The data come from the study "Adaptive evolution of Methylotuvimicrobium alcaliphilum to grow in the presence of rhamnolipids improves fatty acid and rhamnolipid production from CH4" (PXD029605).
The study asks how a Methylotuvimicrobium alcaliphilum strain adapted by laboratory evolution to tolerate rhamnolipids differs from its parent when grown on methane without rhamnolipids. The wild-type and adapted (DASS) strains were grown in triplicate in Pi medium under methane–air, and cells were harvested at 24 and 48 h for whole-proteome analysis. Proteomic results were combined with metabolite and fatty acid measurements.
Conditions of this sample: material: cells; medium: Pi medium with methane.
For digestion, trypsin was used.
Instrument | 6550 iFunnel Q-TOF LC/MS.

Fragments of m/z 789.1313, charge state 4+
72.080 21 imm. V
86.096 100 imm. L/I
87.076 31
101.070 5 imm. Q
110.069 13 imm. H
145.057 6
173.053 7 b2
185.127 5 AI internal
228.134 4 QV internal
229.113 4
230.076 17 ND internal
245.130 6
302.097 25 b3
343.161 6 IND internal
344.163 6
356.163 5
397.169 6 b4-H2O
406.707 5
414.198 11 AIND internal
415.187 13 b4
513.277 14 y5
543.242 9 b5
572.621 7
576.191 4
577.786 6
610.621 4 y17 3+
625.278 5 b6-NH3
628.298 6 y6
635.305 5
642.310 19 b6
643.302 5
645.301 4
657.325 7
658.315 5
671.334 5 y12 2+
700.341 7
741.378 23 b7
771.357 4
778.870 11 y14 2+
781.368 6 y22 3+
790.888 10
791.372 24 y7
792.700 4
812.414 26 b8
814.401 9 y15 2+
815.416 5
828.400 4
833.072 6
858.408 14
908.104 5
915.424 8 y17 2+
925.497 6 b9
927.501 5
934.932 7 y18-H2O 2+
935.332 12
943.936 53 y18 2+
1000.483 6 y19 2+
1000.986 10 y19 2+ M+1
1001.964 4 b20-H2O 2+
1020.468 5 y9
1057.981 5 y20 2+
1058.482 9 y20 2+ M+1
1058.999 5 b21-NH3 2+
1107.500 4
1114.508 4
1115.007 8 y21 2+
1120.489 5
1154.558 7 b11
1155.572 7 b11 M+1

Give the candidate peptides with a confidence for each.
N[Deamidated]GEIQVVAINDLGDSATNAHLTQYDTAHGK
How sure: 95%